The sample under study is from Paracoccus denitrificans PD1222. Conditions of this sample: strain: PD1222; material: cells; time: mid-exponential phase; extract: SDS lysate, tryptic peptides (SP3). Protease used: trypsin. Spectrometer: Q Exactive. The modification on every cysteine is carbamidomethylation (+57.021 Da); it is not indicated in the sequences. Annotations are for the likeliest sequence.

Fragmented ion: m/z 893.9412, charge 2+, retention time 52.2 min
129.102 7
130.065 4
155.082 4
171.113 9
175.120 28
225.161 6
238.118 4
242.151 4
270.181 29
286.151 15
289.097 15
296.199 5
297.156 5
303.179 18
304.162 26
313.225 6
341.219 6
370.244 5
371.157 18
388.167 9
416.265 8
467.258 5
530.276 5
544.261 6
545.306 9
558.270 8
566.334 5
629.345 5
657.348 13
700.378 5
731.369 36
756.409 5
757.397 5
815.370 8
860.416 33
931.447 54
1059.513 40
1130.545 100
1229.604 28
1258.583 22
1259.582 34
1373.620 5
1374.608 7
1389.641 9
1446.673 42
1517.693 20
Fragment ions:
| m/z | ion |
|---|---|
| 175.120 | y1 |
| 303.179 | y2 |
| 416.265 | y3 |
| 545.306 | y4 |
| 731.369 | y6 |
| 860.416 | y7 |
| 931.447 | y8 |
| 1059.513 | y9 |
| 1130.545 | y10 |
| 1229.604 | y11 |
| 1389.641 | y12 |
| 1446.673 | y13 |
| 1517.693 | y14 |
| 171.113 | b2 |
| 270.181 | b3 |
| 341.219 | b4 |
| 558.270 | b6 |
| 657.348 | b7 |
| 286.151 | y2-NH3 |
| 313.225 | a4 |
| 530.276 | a6 |
| 629.345 | a7 |
| 242.151 | int. IQ |
| 289.097 | int. AGC |
| 388.167 | int. VAGC |
Putative IDs:
- IGVAGCVAQAEGEEIQR, 0.99
PTMs: only the fixed ones | Calculated mass: 1785.8679 Da | Error: -0.1 ppm | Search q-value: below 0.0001 | Source protein: tRNA-2-methylthio-N(6)-dimethylallyladenosine synthase (miaB, A1B8C4) | Location: 87-103 | Stretches of unproven order: I1-G2, G12-E13